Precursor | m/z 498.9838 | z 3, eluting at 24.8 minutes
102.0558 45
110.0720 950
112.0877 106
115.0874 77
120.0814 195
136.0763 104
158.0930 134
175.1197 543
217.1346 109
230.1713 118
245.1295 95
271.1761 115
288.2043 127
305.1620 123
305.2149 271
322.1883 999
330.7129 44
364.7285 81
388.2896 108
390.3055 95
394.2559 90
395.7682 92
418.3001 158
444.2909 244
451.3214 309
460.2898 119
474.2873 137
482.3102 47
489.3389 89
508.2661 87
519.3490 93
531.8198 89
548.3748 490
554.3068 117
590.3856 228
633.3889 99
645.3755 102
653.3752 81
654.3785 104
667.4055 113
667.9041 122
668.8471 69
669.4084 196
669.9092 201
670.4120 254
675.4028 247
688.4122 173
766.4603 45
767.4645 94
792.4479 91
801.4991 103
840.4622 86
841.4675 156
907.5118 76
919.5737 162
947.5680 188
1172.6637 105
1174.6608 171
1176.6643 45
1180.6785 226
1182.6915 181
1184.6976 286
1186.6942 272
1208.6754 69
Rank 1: (+304.21)-RPFLEPK(+304.21)
ID confidence: 85%
Runners-up: none in contention
Elemental formula: C58[13C]14H117N13[15N]4O16
Calculated mass: 1493.9215 Da
Precursor error: +5.4 ppm
Matched intensity: 22%
Backbone bonds with an ion: 2 of 6
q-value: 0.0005
Precursor neutral mass: 1493.930 Da
Fragment matches:
mz,ion
102.0558,immonium E
112.0877,immonium R-NH3
120.0814,immonium F
271.1761,b2-NH3 2+
305.2149,whole tag
451.3214,y1
460.2898,y5-H2O 2+
474.2873,b5 2+
548.3748,y2
688.4122,b3-NH3
801.4991,b4-NH3
919.5737,y5-H2O
947.5680,b5

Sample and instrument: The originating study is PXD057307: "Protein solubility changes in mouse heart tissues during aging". The origin of the sample is Mus musculus. Experimental condition: material: heart tissue; fraction: 31. The peptides result from digestion with trypsin. The fragmentation method was HCD, and the measurements were made on Q Exactive HF.